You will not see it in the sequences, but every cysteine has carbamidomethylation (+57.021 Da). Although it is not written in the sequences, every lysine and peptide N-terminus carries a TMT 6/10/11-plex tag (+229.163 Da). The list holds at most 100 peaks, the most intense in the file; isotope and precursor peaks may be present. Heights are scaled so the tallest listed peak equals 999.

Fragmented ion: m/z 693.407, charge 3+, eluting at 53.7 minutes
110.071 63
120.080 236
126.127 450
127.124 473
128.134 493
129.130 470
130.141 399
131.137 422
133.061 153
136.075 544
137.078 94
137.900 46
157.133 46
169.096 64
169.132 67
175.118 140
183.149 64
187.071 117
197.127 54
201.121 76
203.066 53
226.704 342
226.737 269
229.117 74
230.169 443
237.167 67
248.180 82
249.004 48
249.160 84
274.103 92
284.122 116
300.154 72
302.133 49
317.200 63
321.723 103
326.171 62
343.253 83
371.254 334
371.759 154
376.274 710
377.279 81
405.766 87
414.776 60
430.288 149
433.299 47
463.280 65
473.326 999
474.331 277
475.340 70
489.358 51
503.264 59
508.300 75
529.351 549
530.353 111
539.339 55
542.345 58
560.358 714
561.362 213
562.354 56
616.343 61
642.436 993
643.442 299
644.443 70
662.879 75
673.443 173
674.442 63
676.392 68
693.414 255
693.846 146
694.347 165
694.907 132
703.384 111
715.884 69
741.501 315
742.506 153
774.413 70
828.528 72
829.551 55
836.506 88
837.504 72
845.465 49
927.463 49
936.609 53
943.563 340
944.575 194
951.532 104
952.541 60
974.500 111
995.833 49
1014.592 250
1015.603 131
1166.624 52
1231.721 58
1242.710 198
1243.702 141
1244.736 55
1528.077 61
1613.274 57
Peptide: SLVIVSDALDYLSPK, 0.99
Formula: C90[13C]8H162N18[15N]2O28
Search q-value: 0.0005
From protein: Probable pectin methylesterase CGR2 (CGR2, Q9M2Y6)
Protein positions: 157-171
Organism: Arabidopsis thaliana
Observed mass: 2077.199 Da
Order not fixed by the main ion series: none
Fragment ions:
tag reporter: 126.127
tag reporter: 127.124
tag reporter: 128.134
tag reporter: 129.130
tag reporter: 130.141
tag reporter: 131.137
immonium Y: 136.075
immonium Y iso1: 137.078
DA internal: 187.071
LS internal: 201.121
SD internal: 203.066
LD internal: 229.117
whole tag: 230.169
y2 2+: 237.167
SDA internal: 274.103
VSD-H2O internal: 284.122
DAL internal: 300.154
VSD internal: 302.133
b1: 317.200
y1: 376.274
y1 iso1: 377.279
b2: 430.288
y2: 473.326
y2 iso1: 474.331
y2 iso2: 475.340
b3: 529.351
b3 iso1: 530.353
y3-H2O: 542.345
y3: 560.358
y3 iso1: 561.362
b4: 642.436
b4 iso1: 643.442
b4 iso2: 644.443
y4: 673.443
y4 iso1: 674.442
precursor 3+: 693.414
b5: 741.501
b5 iso1: 742.506
b6: 828.528
y5: 836.506
y5 iso1: 837.504
b7: 943.563
b7 iso1: 944.575
y6: 951.532
y6 iso1: 952.541
b8: 1014.592
b8 iso1: 1015.603
b10: 1242.710
b10 iso1: 1243.702

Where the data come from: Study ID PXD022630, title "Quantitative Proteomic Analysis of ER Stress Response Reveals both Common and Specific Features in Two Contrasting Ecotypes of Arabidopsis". This one is from Arabidopsis thaliana. Recorded for this sample: material: whole seedlings. The peptides result from digestion with trypsin. Spectra from Q Exactive, fragmentation method HCD.